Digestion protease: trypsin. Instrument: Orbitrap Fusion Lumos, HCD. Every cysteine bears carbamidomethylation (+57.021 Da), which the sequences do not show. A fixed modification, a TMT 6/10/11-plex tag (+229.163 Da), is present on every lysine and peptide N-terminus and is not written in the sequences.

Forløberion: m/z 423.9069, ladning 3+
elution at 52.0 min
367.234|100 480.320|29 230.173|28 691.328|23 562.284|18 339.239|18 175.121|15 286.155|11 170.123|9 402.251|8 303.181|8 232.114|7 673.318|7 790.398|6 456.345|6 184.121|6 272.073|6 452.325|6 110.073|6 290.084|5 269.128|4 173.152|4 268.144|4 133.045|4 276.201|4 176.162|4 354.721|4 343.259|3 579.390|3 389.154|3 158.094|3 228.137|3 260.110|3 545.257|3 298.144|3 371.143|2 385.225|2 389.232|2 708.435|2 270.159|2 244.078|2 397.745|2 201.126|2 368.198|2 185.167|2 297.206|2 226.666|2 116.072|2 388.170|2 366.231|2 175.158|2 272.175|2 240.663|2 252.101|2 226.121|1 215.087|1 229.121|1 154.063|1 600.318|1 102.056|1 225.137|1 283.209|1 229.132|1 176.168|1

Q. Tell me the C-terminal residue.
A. Arginine, written R.

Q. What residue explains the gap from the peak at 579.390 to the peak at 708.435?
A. Spacing 129.045 -> glutamate (E), residue mass 129.043.

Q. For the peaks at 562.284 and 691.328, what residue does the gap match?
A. Between the peaks lies a gap of 129.044, matching glutamate (E), for which the residue mass is 129.043.

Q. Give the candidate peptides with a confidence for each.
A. HIVECVQR
How sure: 0.99
Next best: none

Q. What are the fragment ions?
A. b1+ (367.23), b2+ (480.32), intact tag (230.17), y5+ (691.33), y4+ (562.28), a1+ (339.24), y1+ (175.12), y2-NH3+ (286.16), y3+ (402.25), y2+ (303.18), int(CV-CO) (232.11), y5-H2O+ (673.32), y6+ (790.40), b1++ (184.12), int(EC-H2O) (272.07), a2+ (452.33), Imm-H (110.07), int(EC) (290.08), Imm-C(cam) (133.05), b4++ (354.72), b3+ (579.39), int(VEC) (389.15), y1-NH3+ (158.09), int(VQ) (228.14), int(CV) (260.11), y4-NH3+ (545.26), int(VEC-H2O) (371.14), y3-NH3+ (385.23), b4+ (708.44), int(VE-CO) (201.13), int(CVQ) (388.17), b2++ (240.66), int(VE) (229.12), Imm-E (102.06)